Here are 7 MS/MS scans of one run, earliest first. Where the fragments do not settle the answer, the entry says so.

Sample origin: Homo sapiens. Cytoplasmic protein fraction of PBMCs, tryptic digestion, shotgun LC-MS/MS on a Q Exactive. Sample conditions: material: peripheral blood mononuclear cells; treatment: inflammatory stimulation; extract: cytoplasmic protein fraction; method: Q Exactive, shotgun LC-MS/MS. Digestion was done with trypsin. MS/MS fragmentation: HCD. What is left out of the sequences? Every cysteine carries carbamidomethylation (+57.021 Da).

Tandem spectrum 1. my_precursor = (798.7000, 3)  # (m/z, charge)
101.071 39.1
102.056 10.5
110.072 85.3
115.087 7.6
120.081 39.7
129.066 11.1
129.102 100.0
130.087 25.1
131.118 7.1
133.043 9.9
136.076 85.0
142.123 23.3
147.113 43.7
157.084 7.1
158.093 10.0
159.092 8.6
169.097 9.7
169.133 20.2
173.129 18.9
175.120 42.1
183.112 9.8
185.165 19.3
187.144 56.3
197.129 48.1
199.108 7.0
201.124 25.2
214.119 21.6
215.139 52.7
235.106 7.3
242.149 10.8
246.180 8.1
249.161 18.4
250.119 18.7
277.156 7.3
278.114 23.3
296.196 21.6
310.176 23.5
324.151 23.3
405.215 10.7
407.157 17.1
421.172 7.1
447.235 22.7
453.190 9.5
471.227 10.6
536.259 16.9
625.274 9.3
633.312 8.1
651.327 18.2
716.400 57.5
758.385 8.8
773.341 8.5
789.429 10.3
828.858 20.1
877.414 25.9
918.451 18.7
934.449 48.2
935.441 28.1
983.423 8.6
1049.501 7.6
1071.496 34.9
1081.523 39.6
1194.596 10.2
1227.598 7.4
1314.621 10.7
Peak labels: {"y1": 147.113, "y2": 310.176, "y3": 447.235, "y5": 651.327, "y7": 877.414, "y8": 934.449, "y9": 1071.496, "y9 2+": 536.259, "y11": 1227.598, "y12": 1314.621, "y14 2+": 773.341, "y17 2+": 983.423, "b2": 215.139, "y1-H2O": 129.102, "y1-NH3": 130.087, "y15-NH3 2+": 828.858, "b2-H2O": 197.129, "b3-H2O": 296.196, "a2": 187.144, "int(TV-CO)": 173.129, "int(TV-H2O)": 183.112, "int(TV)": 201.124, "int(YEQ)": 421.172, "immonium Q": 101.071, "immonium E": 102.056, "immonium H": 110.072, "immonium F": 120.081, "immonium C(cam)": 133.043, "immonium Y": 136.076}
Leading candidate: LTVN(deam)YEQCASGVHGPEGFHYK, 0.75; LTVNYEQ(deam)CASGVHGPEGFHYK, 0.15

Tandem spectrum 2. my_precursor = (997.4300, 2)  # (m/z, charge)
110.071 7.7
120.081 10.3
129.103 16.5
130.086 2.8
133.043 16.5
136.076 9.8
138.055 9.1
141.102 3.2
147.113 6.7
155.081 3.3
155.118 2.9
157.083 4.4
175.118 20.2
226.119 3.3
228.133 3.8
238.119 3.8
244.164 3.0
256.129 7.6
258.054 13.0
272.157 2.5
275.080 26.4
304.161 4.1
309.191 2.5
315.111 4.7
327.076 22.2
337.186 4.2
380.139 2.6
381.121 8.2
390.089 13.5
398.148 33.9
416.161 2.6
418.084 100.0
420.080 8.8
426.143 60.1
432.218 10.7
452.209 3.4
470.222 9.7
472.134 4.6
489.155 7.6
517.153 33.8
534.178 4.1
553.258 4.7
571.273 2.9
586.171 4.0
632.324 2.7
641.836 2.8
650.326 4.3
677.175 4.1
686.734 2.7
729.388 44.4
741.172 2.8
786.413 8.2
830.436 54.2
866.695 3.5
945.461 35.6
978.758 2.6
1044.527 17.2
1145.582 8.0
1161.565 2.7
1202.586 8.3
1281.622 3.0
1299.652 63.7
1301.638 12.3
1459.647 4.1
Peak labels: {"y1": 175.118, "y2": 304.161, "y3": 432.218, "y6": 729.388, "y7": 830.436, "y8": 945.461, "y9": 1044.527, "y10": 1145.582, "y11": 1202.586, "y12": 1299.652, "y12 2+": 650.326, "b2": 275.080, "b4": 534.178, "b2-NH3": 258.054, "b3-NH3": 418.084, "b4-NH3": 517.153, "b5-NH3": 677.175, "a1": 133.043, "int(PG)": 155.081, "int(PGT-H2O)": 238.119, "int(PGT)": 256.129, "int(CPG)": 315.111, "int(CPGT)": 416.161, "int(PGTVD)": 470.222, "int(PGTVDT)": 571.273}
Leading candidate: CNCVCPGTVDTPSLQER as its M+1 isotope, 0.90

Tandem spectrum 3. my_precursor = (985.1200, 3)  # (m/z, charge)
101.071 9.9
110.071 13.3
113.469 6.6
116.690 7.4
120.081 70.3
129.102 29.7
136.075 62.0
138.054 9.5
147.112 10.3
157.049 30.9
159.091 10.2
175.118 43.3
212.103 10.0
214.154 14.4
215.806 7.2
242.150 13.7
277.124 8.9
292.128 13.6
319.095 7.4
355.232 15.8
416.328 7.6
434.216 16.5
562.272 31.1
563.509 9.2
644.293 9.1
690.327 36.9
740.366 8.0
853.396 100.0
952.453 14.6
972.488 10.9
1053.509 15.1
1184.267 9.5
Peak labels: {"y1": 175.118, "y3": 434.216, "y4": 562.272, "y5": 690.327, "y6": 853.396, "y7": 952.453, "y8": 1053.509, "b2": 242.150, "b3": 355.232, "b8": 972.488, "a1": 101.071, "a2": 214.154, "int(YQ)": 292.128, "immonium F": 120.081, "immonium Y": 136.075}
Leading candidate: QLIIEDPYYGNDSDFETVYQQCVR as its M+1 isotope, 0.90

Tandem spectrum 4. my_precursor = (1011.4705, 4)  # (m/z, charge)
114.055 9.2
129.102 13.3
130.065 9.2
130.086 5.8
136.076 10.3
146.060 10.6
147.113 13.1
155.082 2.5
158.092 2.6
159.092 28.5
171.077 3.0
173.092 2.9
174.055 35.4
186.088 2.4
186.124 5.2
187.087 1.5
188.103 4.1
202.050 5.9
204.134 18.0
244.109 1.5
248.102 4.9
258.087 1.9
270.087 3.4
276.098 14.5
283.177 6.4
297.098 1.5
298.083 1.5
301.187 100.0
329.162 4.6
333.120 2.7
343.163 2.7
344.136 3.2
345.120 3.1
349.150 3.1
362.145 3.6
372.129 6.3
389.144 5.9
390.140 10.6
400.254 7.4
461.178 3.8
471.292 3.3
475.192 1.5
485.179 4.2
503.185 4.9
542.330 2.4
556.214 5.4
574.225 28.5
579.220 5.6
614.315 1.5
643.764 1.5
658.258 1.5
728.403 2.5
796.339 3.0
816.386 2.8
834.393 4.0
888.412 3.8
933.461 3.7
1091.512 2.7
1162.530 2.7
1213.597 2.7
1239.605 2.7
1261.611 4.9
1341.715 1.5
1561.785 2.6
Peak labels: {"y1": 147.113, "y2": 204.134, "y3": 301.187, "y4": 400.254, "y5": 471.292, "y6": 542.330, "y7": 728.403, "y13": 1341.715, "y15": 1561.785, "y1-H2O": 129.102, "y1-NH3": 130.086, "y2-H2O": 186.124, "y3-H2O": 283.177, "int(PG)": 155.082, "int(NA-CO)": 158.092, "int(NA)": 186.088, "int(GW)": 244.109, "int(WAA)": 329.162, "int(IDN)": 343.163, "int(NAY)": 349.150, "int(TCQ)": 390.140, "immonium Y": 136.076, "immonium W": 159.092}
Leading candidate: MAGWNAYIDNLMADGTCQDAAIVGYKDSPSVWAAVPGK, 0.90

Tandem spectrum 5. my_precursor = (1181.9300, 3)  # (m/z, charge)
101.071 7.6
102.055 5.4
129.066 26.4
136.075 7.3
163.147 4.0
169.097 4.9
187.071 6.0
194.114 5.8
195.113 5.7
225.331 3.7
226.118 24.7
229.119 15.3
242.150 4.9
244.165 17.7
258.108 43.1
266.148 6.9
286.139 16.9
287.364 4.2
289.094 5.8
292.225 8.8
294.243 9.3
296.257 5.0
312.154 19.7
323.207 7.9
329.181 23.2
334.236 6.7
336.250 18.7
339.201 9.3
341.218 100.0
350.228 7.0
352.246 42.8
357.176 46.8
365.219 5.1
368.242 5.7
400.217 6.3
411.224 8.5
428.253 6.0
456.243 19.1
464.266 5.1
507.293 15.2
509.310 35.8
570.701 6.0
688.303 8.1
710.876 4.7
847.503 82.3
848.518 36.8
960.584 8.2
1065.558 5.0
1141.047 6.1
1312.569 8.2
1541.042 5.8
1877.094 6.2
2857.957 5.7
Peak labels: {"y2": 244.165, "y3": 341.218, "y5": 509.310, "y8": 847.503, "y9": 960.584, "b2": 129.066, "b3": 258.108, "b4": 357.176, "b5": 456.243, "y3-H2O": 323.207, "a2": 101.071, "a4": 329.181, "int(PA)": 169.097, "int(GE)": 187.071, "int(PP)": 195.113, "int(PQ)": 226.118, "int(EV)": 229.119, "int(LQ)": 242.150, "int(PPA)": 266.148, "int(GEV)": 286.139, "int(CQ)": 289.094, "int(QIP)": 339.201, "int(VPPA)": 365.219, "int(QTGL)": 400.217, "int(PQLPA)": 507.293, "immonium E": 102.055, "immonium Y": 136.075}
Leading candidate: AGEVVPPAMYQFSQYVCQQTGLQIPQLPAPPK as its M+1 isotope, 0.45; AGEVVPPAMYQFSQYVCQ(deam)QTGLQIPQLPAPPK, 0.10; AGEVVPPAMYQFSQYVCQQ(deam)TGLQIPQLPAPPK, 0.10; AGEVVPPAMYQ(deam)FSQYVCQQTGLQIPQLPAPPK, 0.10

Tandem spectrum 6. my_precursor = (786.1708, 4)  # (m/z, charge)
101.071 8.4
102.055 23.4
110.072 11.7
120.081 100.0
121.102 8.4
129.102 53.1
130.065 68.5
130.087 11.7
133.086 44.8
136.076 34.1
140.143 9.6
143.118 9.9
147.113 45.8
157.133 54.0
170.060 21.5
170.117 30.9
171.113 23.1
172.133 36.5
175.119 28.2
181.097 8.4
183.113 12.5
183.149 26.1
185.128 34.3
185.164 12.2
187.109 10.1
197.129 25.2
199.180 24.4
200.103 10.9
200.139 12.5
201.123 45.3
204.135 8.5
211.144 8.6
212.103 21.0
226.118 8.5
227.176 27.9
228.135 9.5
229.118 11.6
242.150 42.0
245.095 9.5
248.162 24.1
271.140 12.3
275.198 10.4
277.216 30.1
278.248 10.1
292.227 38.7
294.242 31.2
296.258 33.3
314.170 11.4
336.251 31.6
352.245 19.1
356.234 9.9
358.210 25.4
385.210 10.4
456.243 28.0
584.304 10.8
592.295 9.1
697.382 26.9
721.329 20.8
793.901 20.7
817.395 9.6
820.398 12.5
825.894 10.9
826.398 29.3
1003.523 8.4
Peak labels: {"y1": 147.113, "y2": 248.162, "y5": 592.295, "y6": 721.329, "y7": 820.398, "y14 2+": 825.894, "b2": 185.128, "b3": 314.170, "b4": 385.210, "b5": 456.243, "b6": 584.304, "b7": 697.382, "y1-H2O": 129.102, "y1-NH3": 130.087, "y3-H2O": 358.210, "y14-CH4SO 2+": 793.901, "y14-NH3 2+": 817.395, "a2": 157.133, "int(AAQ)": 271.140, "immonium Q": 101.071, "immonium E": 102.055}
Leading candidate: ALEAAQIIIDVLQLPM(ox)SKEELVEESQTK, 0.90

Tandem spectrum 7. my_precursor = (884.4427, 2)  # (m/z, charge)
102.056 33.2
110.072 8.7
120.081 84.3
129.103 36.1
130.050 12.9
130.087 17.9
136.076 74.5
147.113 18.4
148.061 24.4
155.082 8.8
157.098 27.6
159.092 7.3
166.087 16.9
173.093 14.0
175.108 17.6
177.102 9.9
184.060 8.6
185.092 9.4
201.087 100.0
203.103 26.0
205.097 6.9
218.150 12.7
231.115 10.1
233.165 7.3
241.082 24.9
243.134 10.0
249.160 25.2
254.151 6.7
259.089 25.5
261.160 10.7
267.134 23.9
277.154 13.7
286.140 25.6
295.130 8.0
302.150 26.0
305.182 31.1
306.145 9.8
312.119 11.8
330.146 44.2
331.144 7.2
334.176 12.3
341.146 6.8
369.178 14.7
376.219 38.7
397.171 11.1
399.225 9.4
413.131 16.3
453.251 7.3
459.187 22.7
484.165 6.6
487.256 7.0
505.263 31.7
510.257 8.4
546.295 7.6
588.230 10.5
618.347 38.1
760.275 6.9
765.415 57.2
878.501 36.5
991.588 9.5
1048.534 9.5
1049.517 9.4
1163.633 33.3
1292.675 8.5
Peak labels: {"y1": 147.113, "y2": 218.150, "y3": 305.182, "y4": 376.219, "y5": 505.263, "y6": 618.347, "y7": 765.415, "y8": 878.501, "y9": 991.588, "y11": 1163.633, "y12": 1292.675, "y1-H2O": 129.103, "y1-NH3": 130.087, "y5-H2O": 487.256, "b3-NH3": 330.146, "b4-NH3": 459.187, "b5-NH3": 588.230, "b7-NH3": 760.275, "int(N(deam)GL)": 286.140, "int(N(deam)GLL)": 399.225, "immonium E": 102.056, "immonium F": 120.081}
Leading candidate: QFAEEN(deam)GLLFLEASAK, 0.99